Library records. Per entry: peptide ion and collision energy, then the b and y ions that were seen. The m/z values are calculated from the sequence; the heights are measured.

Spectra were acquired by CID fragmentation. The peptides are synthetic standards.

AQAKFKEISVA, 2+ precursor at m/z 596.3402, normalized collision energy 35
BEGIN PEAKS
mz 189.123; i 40; ion y2
mz 200.103; i 270; ion b2
mz 271.140; i 130; ion b3
mz 276.155; i 30; ion y3
mz 323.692; i 10; ion y6(2+)
mz 389.239; i 10; ion y4
mz 399.235; i 60; ion b4
mz 402.224; i 40; ion b7(2+)
mz 458.766; i 160; ion b8(2+)
mz 461.274; i 40; ion y8(2+)
mz 496.792; i 250; ion y9(2+)
mz 502.282; i 190; ion b9(2+)
mz 518.282; i 70; ion y5
mz 546.303; i 190; ion b5
mz 551.816; i 999; ion b10(2+)
mz 560.822; i 170; ion y10(2+)
mz 646.377; i 110; ion y6
mz 674.398; i 120; ion b6
mz 793.445; i 320; ion y7
mz 803.441; i 110; ion b7
mz 916.525; i 470; ion b8
mz 921.540; i 160; ion y8
mz 992.578; i 320; ion y9
mz 1003.557; i 140; ion b9
END PEAKS

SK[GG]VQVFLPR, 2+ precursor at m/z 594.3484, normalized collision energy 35
BEGIN PEAKS
mz 175.119; i 120; ion y1
mz 266.666; i 30; ion y4(2+)
mz 272.172; i 579; ion y2
mz 279.156; i 20; ion b4(2+)
mz 316.200; i 10; ion y5(2+)
mz 328.690; i 50; ion b5(2+)
mz 330.177; i 300; ion b2
mz 380.229; i 20; ion y6(2+)
mz 385.256; i 470; ion y3
mz 402.224; i 20; ion b6(2+)
mz 429.246; i 460; ion b3
mz 429.763; i 80; ion y7(2+)
mz 458.766; i 20; ion b7(2+)
mz 507.293; i 30; ion b8(2+)
mz 532.324; i 699; ion y4
mz 550.832; i 110; ion y8(2+)
mz 557.304; i 170; ion b4
mz 631.393; i 350; ion y5
mz 656.373; i 290; ion b5
mz 759.451; i 829; ion y6
mz 803.441; i 330; ion b6
mz 858.520; i 999; ion y7
mz 916.525; i 659; ion b7
mz 1013.578; i 70; ion b8
END PEAKS

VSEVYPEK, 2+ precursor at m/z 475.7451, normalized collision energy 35
BEGIN PEAKS
mz 147.113; i 10; ion y1
mz 187.108; i 260; ion b2
mz 316.150; i 120; ion b3
mz 373.208; i 370; ion y3
mz 382.695; i 40; ion y6(2+)
mz 415.219; i 200; ion b4
mz 426.211; i 60; ion y7(2+)
mz 536.271; i 500; ion y4
mz 578.282; i 100; ion b5
mz 635.340; i 420; ion y5
mz 764.383; i 999; ion y6
mz 804.377; i 50; ion b7
mz 851.415; i 410; ion y7
END PEAKS

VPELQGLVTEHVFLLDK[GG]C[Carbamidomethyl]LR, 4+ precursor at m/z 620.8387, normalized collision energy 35
BEGIN PEAKS
mz 175.119; i 10; ion y1
mz 197.128; i 30; ion b2
mz 224.620; i 20; ion y3(2+)
mz 288.203; i 110; ion y2
mz 326.171; i 40; ion b3
mz 345.689; i 320; ion y4(2+)
mz 403.203; i 180; ion y5(2+)
mz 439.255; i 30; ion b4
mz 448.234; i 370; ion y3
mz 459.745; i 180; ion y6(2+)
mz 472.259; i 60; ion y10(3+)
mz 515.273; i 10; ion y11(3+)
mz 516.287; i 70; ion y7(2+)
mz 548.956; i 170; ion y12(3+)
mz 567.314; i 380; ion b5
mz 581.979; i 360; ion y13(3+)
mz 589.821; i 70; ion y8(2+)
mz 602.322; i 240; ion b11(2+)
mz 624.335; i 40; ion b6
mz 638.680; i 180; ion y15(3+)
mz 639.355; i 130; ion y9(2+)
mz 651.856; i 120; ion b12(2+)
mz 678.374; i 50; ion b17(3+)
mz 681.367; i 80; ion y16(3+)
mz 690.372; i 160; ion y4
mz 707.885; i 170; ion y10(2+)
mz 719.061; i 220; ion y17(3+)
mz 725.390; i 300; ion b13(2+)
mz 731.717; i 30; ion b18(3+)
mz 737.419; i 160; ion b7
mz 762.075; i 300; ion y18(3+)
mz 769.412; i 40; ion b19(3+)
mz 772.406; i 130; ion y11(2+)
mz 781.932; i 190; ion b14(2+)
mz 794.426; i 999; ion y19(3+)
mz 805.398; i 310; ion y5
mz 822.930; i 490; ion y12(2+)
mz 836.488; i 90; ion b8
mz 838.475; i 170; ion b15(2+)
mz 872.464; i 330; ion y13(2+)
mz 895.988; i 330; ion b16(2+)
mz 918.483; i 80; ion y6
mz 929.006; i 30; ion y14(2+)
mz 937.535; i 10; ion b9
mz 957.517; i 230; ion y15(2+)
mz 1021.546; i 40; ion y16(2+)
mz 1031.567; i 30; ion y7
mz 1066.578; i 20; ion b10
mz 1078.088; i 20; ion y17(2+)
mz 1178.635; i 30; ion y8
mz 1203.637; i 10; ion b11
END PEAKS

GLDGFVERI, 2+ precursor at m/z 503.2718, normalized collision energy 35
BEGIN PEAKS
mz 171.113; i 180; ion b2
mz 286.140; i 170; ion b3
mz 288.203; i 170; ion y2
mz 332.195; i 20; ion y5(2+)
mz 343.161; i 90; ion b4
mz 417.246; i 539; ion y3
mz 418.219; i 310; ion y7(2+)
mz 437.725; i 819; ion b8(2+)
mz 474.761; i 50; ion y8(2+)
mz 490.230; i 519; ion b5
mz 516.314; i 999; ion y4
mz 589.298; i 310; ion b6
mz 663.382; i 230; ion y5
mz 718.341; i 110; ion b7
mz 720.404; i 330; ion y6
mz 835.431; i 529; ion y7
mz 874.442; i 240; ion b8
END PEAKS

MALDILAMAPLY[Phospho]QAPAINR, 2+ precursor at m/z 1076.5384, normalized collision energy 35
BEGIN PEAKS
mz 431.196; i 30; ion b4
mz 473.283; i 10; ion y4
mz 544.280; i 30; ion b5
mz 563.276; i 10; ion y9(2+)
mz 570.336; i 190; ion y5
mz 611.803; i 10; ion y10(2+)
mz 641.373; i 70; ion y6
mz 647.321; i 10; ion y11(2+)
mz 657.364; i 40; ion b6
mz 728.401; i 130; ion b7
mz 748.360; i 20; ion y13(2+)
mz 769.432; i 30; ion y7
mz 804.902; i 10; ion y14(2+)
mz 859.442; i 160; ion b8
mz 861.444; i 20; ion y15(2+)
mz 918.958; i 20; ion y16(2+)
mz 930.479; i 330; ion b9
mz 975.500; i 30; ion y17(2+)
mz 1011.018; i 60; ion y18(2+)
mz 1012.461; i 190; ion y8
mz 1027.531; i 70; ion b10
mz 1125.545; i 40; ion y9
mz 1140.616; i 20; ion b11
mz 1222.598; i 999; ion y10
mz 1293.635; i 579; ion y11
mz 1383.645; i 20; ion b12
mz 1424.676; i 180; ion y12
mz 1495.713; i 140; ion y13
mz 1511.704; i 50; ion b13
mz 1582.741; i 180; ion b14
mz 1608.797; i 70; ion y14
mz 1679.794; i 10; ion b15
mz 1750.831; i 10; ion b16
mz 1863.915; i 50; ion b17
mz 1977.958; i 10; ion b18
END PEAKS

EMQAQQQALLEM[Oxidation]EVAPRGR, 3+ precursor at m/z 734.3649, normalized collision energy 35
BEGIN PEAKS
mz 243.151; i 83; ion y4(2+)
mz 261.090; i 12; ion b2
mz 278.669; i 71; ion y5(2+)
mz 328.204; i 12; ion y6(2+)
mz 389.149; i 24; ion b3
mz 392.725; i 36; ion y7(2+)
mz 460.186; i 36; ion b4
mz 466.243; i 24; ion y8(2+)
mz 485.294; i 24; ion y4
mz 530.764; i 155; ion y9(2+)
mz 556.331; i 24; ion y5
mz 587.306; i 143; ion y10(2+)
mz 588.245; i 95; ion b5
mz 643.848; i 167; ion y11(2+)
mz 655.400; i 36; ion y6
mz 679.366; i 238; ion y12(2+)
mz 716.303; i 440; ion b6
mz 743.396; i 226; ion y13(2+)
mz 784.442; i 24; ion y7
mz 807.425; i 999; ion y14(2+)
mz 844.362; i 24; ion b7
mz 871.454; i 833; ion y15(2+)
mz 915.399; i 12; ion b8
mz 931.478; i 24; ion y8
mz 971.002; i 297; ion y17(2+)
mz 985.477; i 24; ion b17(2+)
mz 1013.988; i 36; ion b18(2+)
mz 1028.483; i 24; ion b9
mz 1036.522; i 24; ion y18(2+)
END PEAKS

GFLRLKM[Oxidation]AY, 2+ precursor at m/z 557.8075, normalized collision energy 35
BEGIN PEAKS
mz 182.081; i 95; ion y1
mz 205.097; i 48; ion b2
mz 253.118; i 95; ion y2
mz 400.154; i 333; ion y3
mz 431.752; i 285; ion b7(2+)
mz 455.763; i 143; ion y7(2+)
mz 467.271; i 904; ion b8(2+)
mz 474.282; i 238; ion b4
mz 528.249; i 95; ion y4
mz 529.297; i 95; ion y8(2+)
mz 587.366; i 143; ion b5
mz 641.333; i 95; ion y5
mz 715.461; i 999; ion b6
mz 797.434; i 95; ion y6
mz 862.497; i 143; ion b7
mz 910.518; i 95; ion y7
END PEAKS

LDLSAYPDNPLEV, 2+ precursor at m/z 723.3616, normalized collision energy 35
BEGIN PEAKS
mz 457.266; i 30; ion y4
mz 500.271; i 60; ion b5
mz 571.309; i 40; ion y5
mz 663.335; i 739; ion b6
mz 686.336; i 20; ion y6
mz 783.388; i 999; ion y7
mz 946.452; i 120; ion y8
mz 989.457; i 30; ion b9
mz 1017.489; i 20; ion y9
mz 1199.594; i 40; ion b11
END PEAKS

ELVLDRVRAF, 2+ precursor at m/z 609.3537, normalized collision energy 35
BEGIN PEAKS
mz 237.123; i 24; ion y2
mz 243.134; i 110; ion b2
mz 324.701; i 999; ion y5(2+)
mz 342.202; i 49; ion b3
mz 363.711; i 24; ion b6(2+)
mz 382.214; i 37; ion y6(2+)
mz 393.224; i 61; ion y3
mz 413.245; i 24; ion b7(2+)
mz 438.756; i 37; ion y7(2+)
mz 455.286; i 24; ion b4
mz 488.290; i 231; ion y8(2+)
mz 491.296; i 426; ion b8(2+)
mz 492.293; i 183; ion y4
mz 526.814; i 244; ion b9(2+)
mz 544.832; i 536; ion y9(2+)
mz 570.313; i 146; ion b5
mz 648.394; i 195; ion y5
mz 726.414; i 61; ion b6
mz 763.421; i 24; ion y6
mz 825.483; i 61; ion b7
mz 876.505; i 24; ion y7
mz 975.573; i 49; ion y8
END PEAKS

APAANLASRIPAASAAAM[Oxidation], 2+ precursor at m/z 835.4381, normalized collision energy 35
BEGIN PEAKS
mz 237.090; i 10; ion y2
mz 308.127; i 30; ion y3
mz 311.171; i 10; ion b4
mz 379.165; i 50; ion y4
mz 466.197; i 120; ion y5
mz 537.234; i 60; ion y6
mz 538.298; i 50; ion b6
mz 567.325; i 10; ion b12(2+)
mz 602.844; i 30; ion b13(2+)
mz 608.271; i 30; ion y7
mz 609.336; i 40; ion b7
mz 646.359; i 40; ion b14(2+)
mz 680.356; i 10; ion y14(2+)
mz 681.878; i 60; ion b15(2+)
mz 696.367; i 80; ion b8
mz 705.324; i 859; ion y8
mz 715.875; i 30; ion y15(2+)
mz 717.397; i 370; ion b16(2+)
mz 751.393; i 20; ion y16(2+)
mz 752.915; i 509; ion b17(2+)
mz 799.920; i 30; ion y17(2+)
mz 818.408; i 120; ion y9
mz 852.469; i 140; ion b9
mz 965.553; i 999; ion b10
mz 974.509; i 40; ion y10
mz 1061.541; i 90; ion y11
mz 1062.605; i 90; ion b11
mz 1132.578; i 100; ion y12
mz 1133.643; i 170; ion b12
mz 1204.680; i 330; ion b13
mz 1245.662; i 20; ion y13
mz 1291.712; i 130; ion b14
mz 1359.705; i 20; ion y14
mz 1362.749; i 120; ion b15
mz 1433.786; i 100; ion b16
mz 1504.823; i 20; ion b17
END PEAKS

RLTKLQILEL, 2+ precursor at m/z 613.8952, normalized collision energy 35
BEGIN PEAKS
mz 261.145; i 41; ion y2
mz 270.192; i 62; ion b2
mz 306.713; i 21; ion b5(2+)
mz 370.742; i 31; ion b6(2+)
mz 371.240; i 247; ion b3
mz 374.229; i 62; ion y3
mz 427.285; i 288; ion b7(2+)
mz 428.779; i 21; ion y7(2+)
mz 479.303; i 21; ion y8(2+)
mz 483.827; i 762; ion b8(2+)
mz 487.313; i 10; ion y4
mz 499.335; i 155; ion b4
mz 535.845; i 113; ion y9(2+)
mz 548.348; i 999; ion b9(2+)
mz 740.478; i 258; ion b6
mz 853.562; i 391; ion b7
mz 856.550; i 10; ion y7
mz 957.598; i 10; ion y8
mz 966.646; i 227; ion b8
mz 1070.682; i 21; ion y9
mz 1095.688; i 41; ion b9
END PEAKS

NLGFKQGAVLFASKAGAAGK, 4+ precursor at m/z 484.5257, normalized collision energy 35
BEGIN PEAKS
mz 201.459; i 10; ion y7(3+)
mz 228.134; i 20; ion b2
mz 280.663; i 40; ion b5(2+)
mz 301.685; i 10; ion y7(2+)
mz 303.171; i 50; ion y10(3+)
mz 340.866; i 150; ion y11(3+)
mz 344.692; i 160; ion b6(2+)
mz 345.201; i 120; ion y8(2+)
mz 346.208; i 10; ion y4
mz 373.203; i 40; ion b7(2+)
mz 373.889; i 110; ion y12(3+)
mz 380.719; i 280; ion y9(2+)
mz 397.568; i 30; ion y13(3+)
mz 403.230; i 40; ion y5
mz 408.722; i 170; ion b8(2+)
mz 432.224; i 20; ion b4
mz 454.253; i 999; ion y10(2+)
mz 458.256; i 250; ion b9(2+)
mz 459.261; i 130; ion y15(3+)
mz 474.267; i 60; ion y6
mz 501.960; i 60; ion y16(3+)
mz 510.795; i 989; ion y11(2+)
mz 514.798; i 120; ion b10(2+)
mz 530.631; i 20; ion b16(3+)
mz 550.982; i 20; ion y17(3+)
mz 554.310; i 160; ion b17(3+)
mz 560.319; i 599; ion b5
mz 569.990; i 30; ion y18(3+)
mz 577.990; i 40; ion b18(3+)
mz 588.332; i 20; ion b11(2+)
mz 595.848; i 130; ion y13(2+)
mz 596.997; i 100; ion b19(3+)
mz 602.362; i 80; ion y7
mz 623.851; i 20; ion b12(2+)
mz 624.359; i 559; ion y14(2+)
mz 667.367; i 10; ion b13(2+)
mz 688.378; i 90; ion b6
mz 689.394; i 50; ion y8
mz 731.414; i 20; ion b14(2+)
mz 745.399; i 30; ion b7
mz 752.436; i 20; ion y16(2+)
mz 766.933; i 10; ion b15(2+)
mz 816.436; i 60; ion b8
mz 915.505; i 50; ion b9
END PEAKS

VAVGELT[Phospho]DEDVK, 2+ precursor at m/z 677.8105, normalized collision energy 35
BEGIN PEAKS
mz 246.181; i 100; ion y2
mz 270.181; i 60; ion b3
mz 327.203; i 40; ion b4
mz 361.208; i 40; ion y3
mz 393.650; i 30; ion y6(2+)
mz 450.192; i 40; ion y7(2+)
mz 456.245; i 190; ion b5
mz 490.251; i 70; ion y4
mz 514.713; i 20; ion y8(2+)
mz 543.224; i 210; ion y9(2+)
mz 569.329; i 130; ion b6
mz 592.758; i 370; ion y10(2+)
mz 605.278; i 110; ion y5
mz 628.276; i 999; ion y11(2+)
mz 750.343; i 30; ion b7
mz 786.292; i 70; ion y6
mz 865.370; i 20; ion b8
mz 899.376; i 100; ion y7
mz 994.413; i 40; ion b9
mz 1028.418; i 40; ion y8
mz 1085.440; i 200; ion y9
mz 1109.440; i 110; ion b10
mz 1184.508; i 60; ion y10
mz 1208.508; i 90; ion b11
END PEAKS